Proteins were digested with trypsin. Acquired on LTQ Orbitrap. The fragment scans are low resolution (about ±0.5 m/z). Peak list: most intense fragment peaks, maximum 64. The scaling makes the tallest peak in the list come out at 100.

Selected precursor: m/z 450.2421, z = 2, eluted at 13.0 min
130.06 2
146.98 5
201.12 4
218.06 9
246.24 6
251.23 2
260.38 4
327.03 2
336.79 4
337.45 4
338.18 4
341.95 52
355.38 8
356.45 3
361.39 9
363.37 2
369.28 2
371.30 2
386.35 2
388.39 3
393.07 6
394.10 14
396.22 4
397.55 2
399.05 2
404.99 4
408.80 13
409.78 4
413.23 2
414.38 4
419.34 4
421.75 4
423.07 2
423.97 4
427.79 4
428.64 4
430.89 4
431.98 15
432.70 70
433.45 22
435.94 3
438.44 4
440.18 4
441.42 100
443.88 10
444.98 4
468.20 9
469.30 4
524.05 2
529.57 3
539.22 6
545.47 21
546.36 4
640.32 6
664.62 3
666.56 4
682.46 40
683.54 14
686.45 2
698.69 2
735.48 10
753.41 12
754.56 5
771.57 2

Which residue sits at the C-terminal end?
That is lysine (K).

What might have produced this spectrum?
GC[Carbamidomethyl]HIATLK
P(correct): 0.99

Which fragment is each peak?
218.06 = b2 | 260.38 = y2 | 327.03 = a3 | 341.95 = y6++ | 361.39 = y3 | 414.38 = y4-H2O | 432.70 = y4 | 441.42 = precursor-H2O++ | 468.20 = b4 | 469.30 = b4 M+1 | 539.22 = b5 | 545.47 = y5 | 546.36 = y5 M+1 | 640.32 = b6 | 682.46 = y6 | 683.54 = y6 M+1 | 735.48 = b7-H2O | 753.41 = b7 | 754.56 = b7 M+1

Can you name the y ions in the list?
y2, y3, y4, y5 and y6.

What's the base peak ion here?
The ion precursor-H2O++ gives the peak at m/z 441.42; it corresponds to the whole peptide after loss of water.

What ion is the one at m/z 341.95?
mz=341.95; ion=y6++; description=the last 6 residues (HIATLK), charge 2+

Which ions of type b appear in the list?
b2, b4, b5, b6 and b7.